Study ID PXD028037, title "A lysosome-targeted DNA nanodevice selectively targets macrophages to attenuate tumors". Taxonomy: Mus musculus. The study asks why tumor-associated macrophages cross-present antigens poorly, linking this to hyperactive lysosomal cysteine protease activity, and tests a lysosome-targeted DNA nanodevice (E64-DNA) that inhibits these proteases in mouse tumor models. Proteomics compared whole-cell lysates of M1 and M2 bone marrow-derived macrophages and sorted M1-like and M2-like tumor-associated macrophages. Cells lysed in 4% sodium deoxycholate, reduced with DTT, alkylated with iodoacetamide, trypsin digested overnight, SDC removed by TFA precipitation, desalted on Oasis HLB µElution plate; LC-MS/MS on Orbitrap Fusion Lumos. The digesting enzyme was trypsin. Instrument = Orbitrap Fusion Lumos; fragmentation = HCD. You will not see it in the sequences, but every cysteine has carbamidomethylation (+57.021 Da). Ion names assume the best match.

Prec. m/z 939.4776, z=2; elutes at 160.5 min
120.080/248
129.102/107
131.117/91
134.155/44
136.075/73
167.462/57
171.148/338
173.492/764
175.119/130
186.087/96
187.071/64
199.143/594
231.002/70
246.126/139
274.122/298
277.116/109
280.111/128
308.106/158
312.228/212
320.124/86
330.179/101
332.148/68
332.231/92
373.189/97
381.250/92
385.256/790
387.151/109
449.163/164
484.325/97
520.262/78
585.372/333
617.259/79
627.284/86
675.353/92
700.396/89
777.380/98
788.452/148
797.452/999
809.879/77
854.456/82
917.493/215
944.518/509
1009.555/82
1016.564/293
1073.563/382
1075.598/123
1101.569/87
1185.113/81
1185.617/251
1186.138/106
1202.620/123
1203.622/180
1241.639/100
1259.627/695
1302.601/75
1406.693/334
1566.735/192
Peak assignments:
  797.452 y(7)
  385.256 y(3)
  1259.627 y(11)
  199.143 b(2)
  944.518 y(8)
  1073.563 y(9)
  171.148 a(2)
  1406.693 y(12)
  585.372 y(5)
  274.122 internal LC
  120.080 F immonium
  312.228 b(3)
  1566.735 y(13)
  308.106 internal CF
  246.126 internal LC-CO
  175.119 y(1)
  280.111 internal CF-CO
  484.325 y(4)
  373.189 internal VLC
  700.396 y(6)
  520.262 internal VLCF
  187.071 internal GE
Rank 1: VVLCFGEEFPDTVPLR
Probability: 99%
Close rivals: none found
Chemical formula: C86H132N20O25S | Error: +0.7 ppm | Intensity explained: 61% | Bonds covered: 12 of 15 | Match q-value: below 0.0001 | Protein match: Interferon regulatory factor 8 (Irf8, P23611) | Location: 344-359 | Organism: Mus musculus | Residues whose order the peaks leave open: G6-E7, P14-L15